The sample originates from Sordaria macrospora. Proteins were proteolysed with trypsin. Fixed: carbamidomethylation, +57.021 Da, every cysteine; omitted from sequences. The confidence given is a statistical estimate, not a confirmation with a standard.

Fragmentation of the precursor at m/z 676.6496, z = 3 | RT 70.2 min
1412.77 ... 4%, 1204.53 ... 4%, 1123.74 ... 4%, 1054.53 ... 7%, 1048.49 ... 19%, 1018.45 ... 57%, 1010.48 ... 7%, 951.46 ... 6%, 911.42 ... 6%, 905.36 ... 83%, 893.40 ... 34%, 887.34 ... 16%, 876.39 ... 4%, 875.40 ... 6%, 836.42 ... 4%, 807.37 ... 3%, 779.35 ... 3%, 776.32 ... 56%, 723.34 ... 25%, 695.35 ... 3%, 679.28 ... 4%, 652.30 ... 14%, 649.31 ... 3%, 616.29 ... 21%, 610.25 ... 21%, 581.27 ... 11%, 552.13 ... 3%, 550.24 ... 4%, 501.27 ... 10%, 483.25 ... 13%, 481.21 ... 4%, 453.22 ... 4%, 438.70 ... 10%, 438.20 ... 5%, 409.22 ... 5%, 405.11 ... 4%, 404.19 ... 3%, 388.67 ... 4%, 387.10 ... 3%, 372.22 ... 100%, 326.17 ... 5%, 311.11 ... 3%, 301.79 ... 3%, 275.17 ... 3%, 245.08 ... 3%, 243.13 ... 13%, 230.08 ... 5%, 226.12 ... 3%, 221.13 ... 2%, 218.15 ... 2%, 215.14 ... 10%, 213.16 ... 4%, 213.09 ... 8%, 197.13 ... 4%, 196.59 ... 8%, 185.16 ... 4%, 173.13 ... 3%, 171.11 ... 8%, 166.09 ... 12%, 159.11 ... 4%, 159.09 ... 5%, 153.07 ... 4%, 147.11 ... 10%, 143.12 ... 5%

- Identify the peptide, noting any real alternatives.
  YM(+15.99)GLELTSVLECDEPGAK, high

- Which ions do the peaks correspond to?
  internal-GL-CO: 143.12
y1: 147.11
internal-GL: 171.11
internal-VL-CO: 185.16
internal-LT-H2O: 197.13
internal-VL: 213.16
internal-LT: 215.14
y2: 218.15
internal-PGA: 226.12
internal-LE: 243.13
internal-DE: 245.08
y3: 275.17
b2: 311.11
y4: 372.22
internal-ECD-H2O: 387.10
y7²⁺: 388.67
internal-ECD: 405.11
a4: 453.22
b4: 481.21
y5-H2O: 483.25
y5: 501.27
b5: 610.25
y6: 616.29
a6: 695.35
b6: 723.34
y7: 776.32
y8-H2O: 887.34
b8-H2O: 893.40
y8: 905.36
b8: 911.42
b9: 1010.48
y9: 1018.45
y11: 1204.53

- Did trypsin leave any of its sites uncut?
  None present.

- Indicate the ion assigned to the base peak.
  That peak, m/z 372.22, is y4: the last 4 residues (PGAK), charge 1+.

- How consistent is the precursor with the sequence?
  The error is +2.1 ppm relative to the theoretical m/z of 676.6482.